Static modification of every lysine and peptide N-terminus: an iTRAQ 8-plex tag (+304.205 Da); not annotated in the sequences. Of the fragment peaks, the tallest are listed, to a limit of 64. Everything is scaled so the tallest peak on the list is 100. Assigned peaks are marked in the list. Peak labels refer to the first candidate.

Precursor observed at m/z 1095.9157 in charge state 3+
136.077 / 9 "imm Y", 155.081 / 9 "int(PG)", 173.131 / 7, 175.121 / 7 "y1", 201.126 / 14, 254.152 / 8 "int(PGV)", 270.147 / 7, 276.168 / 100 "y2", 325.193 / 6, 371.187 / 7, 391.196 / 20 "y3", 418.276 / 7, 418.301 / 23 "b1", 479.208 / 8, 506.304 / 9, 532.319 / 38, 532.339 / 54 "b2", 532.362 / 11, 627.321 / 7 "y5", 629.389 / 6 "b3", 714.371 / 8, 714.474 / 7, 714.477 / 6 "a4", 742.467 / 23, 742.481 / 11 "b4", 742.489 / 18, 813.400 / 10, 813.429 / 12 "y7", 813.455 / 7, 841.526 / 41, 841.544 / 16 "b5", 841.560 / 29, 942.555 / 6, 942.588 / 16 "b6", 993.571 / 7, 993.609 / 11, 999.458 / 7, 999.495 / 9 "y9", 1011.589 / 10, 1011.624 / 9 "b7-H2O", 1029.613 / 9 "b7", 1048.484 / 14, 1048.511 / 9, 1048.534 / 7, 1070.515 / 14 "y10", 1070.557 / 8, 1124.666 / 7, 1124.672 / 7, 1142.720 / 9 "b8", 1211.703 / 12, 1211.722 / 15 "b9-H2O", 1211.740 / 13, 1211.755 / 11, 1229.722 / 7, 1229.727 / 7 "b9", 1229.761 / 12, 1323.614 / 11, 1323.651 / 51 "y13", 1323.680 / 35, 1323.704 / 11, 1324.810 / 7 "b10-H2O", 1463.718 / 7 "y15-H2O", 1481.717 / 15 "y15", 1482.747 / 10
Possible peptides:
#1 LNPLVTSLSLYDIAGTPGVAADVSHVN[Deamidated]TR - 99%
Molecular formula: C138[13C]7H237N38[15N]O47
Calculated monoisotopic mass: 3284.7559 Da
Precursor error: -9.3 ppm
Explained intensity: 49%
Backbone bonds with an ion: 18 of 28
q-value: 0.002
Species: Arachis hypogaea
Observed mass: 3284.725 Da
Stretches of unproven order: L10-A14, G15-T16, P17-V19, A21-D22, V23-S24, H25-V26

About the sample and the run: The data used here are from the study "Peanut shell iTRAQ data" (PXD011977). Sample organism: Arachis hypogaea. Sample details: run type: fraction series; material: shell; extract: high-pH reversed-phase peptide fraction; itraq channels: mixed treatment conditions. Digestion protease: trypsin. Analysis was carried out on TripleTOF 5600.